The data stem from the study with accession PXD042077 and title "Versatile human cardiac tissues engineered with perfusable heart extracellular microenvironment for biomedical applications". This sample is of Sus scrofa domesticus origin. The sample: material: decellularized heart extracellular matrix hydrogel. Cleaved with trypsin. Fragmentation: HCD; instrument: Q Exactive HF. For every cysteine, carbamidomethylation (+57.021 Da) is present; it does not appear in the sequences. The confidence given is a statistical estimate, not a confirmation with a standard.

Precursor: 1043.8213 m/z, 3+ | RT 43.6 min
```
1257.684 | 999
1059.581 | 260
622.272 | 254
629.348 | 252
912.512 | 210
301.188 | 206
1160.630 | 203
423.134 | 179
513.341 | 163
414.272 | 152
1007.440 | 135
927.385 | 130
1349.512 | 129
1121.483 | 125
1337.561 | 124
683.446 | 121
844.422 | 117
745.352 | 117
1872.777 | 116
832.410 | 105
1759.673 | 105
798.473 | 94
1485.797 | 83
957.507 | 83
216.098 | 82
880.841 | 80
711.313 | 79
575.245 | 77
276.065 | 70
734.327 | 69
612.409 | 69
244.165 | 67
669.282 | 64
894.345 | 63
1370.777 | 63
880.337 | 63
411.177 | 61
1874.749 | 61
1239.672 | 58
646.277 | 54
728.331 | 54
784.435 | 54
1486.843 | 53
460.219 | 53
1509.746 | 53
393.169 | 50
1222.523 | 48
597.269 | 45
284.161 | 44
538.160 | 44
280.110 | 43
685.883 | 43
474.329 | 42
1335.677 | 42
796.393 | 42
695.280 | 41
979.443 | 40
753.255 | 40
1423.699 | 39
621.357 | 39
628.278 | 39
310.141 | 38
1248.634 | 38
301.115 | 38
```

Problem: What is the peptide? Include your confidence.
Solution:
1) WSHPPECINTDCFDLPTFNDAVVIGPK, 99%

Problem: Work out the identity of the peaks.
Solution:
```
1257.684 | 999 y12
1059.581 | 260 y10
622.272 | 254 unknown
629.348 | 252 y12^2
912.512 | 210 y9
301.188 | 206 y3
1160.630 | 203 y11
423.134 | 179 internal-DCF
513.341 | 163 y5
414.272 | 152 y4
1007.440 | 135 b8
927.385 | 130 unknown
1349.512 | 129 unknown
1121.483 | 125 b9
1337.561 | 124 b11
683.446 | 121 y7
844.422 | 117 unknown
745.352 | 117 unknown
1872.777 | 116 b15
832.410 | 105 unknown
1759.673 | 105 b14
798.473 | 94 y8
1485.797 | 83 y14
957.507 | 83 unknown
216.098 | 82 internal-NT
880.841 | 80 b14^2 iso1
711.313 | 79 internal-PPECIN
575.245 | 77 internal-PTFND
276.065 | 70 internal-DC
734.327 | 69 b6
612.409 | 69 y6
244.165 | 67 y2
669.282 | 64 b11^2
894.345 | 63 b7
1370.777 | 63 y13
880.337 | 63 b14^2
411.177 | 61 b3
1874.749 | 61 unknown
1239.672 | 58 y12-H2O
646.277 | 54 unknown
728.331 | 54 unknown
784.435 | 54 unknown
1486.843 | 53 unknown
460.219 | 53 internal-PTFN
1509.746 | 53 unknown
393.169 | 50 b3-H2O
1222.523 | 48 b10
597.269 | 45 internal-PPECI
284.161 | 44 y3-NH3
538.160 | 44 internal-DCFD
280.110 | 43 unknown
685.883 | 43 y13^2
474.329 | 42 unknown
1335.677 | 42 unknown
796.393 | 42 unknown
695.280 | 41 unknown
979.443 | 40 a8
753.255 | 40 unknown
1423.699 | 39 unknown
621.357 | 39 unknown
628.278 | 39 unknown
310.141 | 38 unknown
1248.634 | 38 unknown
301.115 | 38 internal-NDA
```

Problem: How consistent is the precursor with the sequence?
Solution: Compared with the calculated m/z (1043.8197), the error amounts to +1.6 ppm.

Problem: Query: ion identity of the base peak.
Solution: The m/z 1257.684 peak is y12, meaning the last 12 residues (PTFNDAVVIGPK), charge 1+.

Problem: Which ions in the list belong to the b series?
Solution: b3, b6, b7, b8, b9, b10, b11, b14 and b15.

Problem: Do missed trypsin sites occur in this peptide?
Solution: There are none.